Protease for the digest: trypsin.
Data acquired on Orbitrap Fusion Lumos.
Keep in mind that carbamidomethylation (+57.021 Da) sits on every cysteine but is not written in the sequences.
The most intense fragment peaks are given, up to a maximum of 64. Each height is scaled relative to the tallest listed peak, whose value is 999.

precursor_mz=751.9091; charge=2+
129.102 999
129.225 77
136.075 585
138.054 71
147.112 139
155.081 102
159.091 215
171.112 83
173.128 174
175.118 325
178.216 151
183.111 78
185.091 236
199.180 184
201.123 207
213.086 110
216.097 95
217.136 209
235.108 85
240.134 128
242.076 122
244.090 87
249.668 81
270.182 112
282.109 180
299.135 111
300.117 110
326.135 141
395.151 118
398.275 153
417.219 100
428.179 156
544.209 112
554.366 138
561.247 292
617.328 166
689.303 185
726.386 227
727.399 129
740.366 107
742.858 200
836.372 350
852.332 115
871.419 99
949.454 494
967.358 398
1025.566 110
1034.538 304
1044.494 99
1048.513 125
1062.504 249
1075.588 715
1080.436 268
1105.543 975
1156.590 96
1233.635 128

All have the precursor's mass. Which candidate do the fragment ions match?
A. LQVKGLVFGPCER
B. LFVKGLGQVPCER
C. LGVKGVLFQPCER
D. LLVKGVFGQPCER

C, sequence LGVKGVLFQPCER. The number of matched b and y ions is 2 for A, 2 for B, 13 for C and 3 for D.

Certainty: near certain
Matched peaks: 171.112 b2+ | 175.118 y1+ | 270.182 b3+ | 398.275 b4+ | 554.366 b6+ | 561.247 y4+ | 617.328 y10++ | 689.303 y5+ | 836.372 y6+ | 949.454 y7+ | 1048.513 y8+ | 1105.543 y9+ | 1233.635 y10+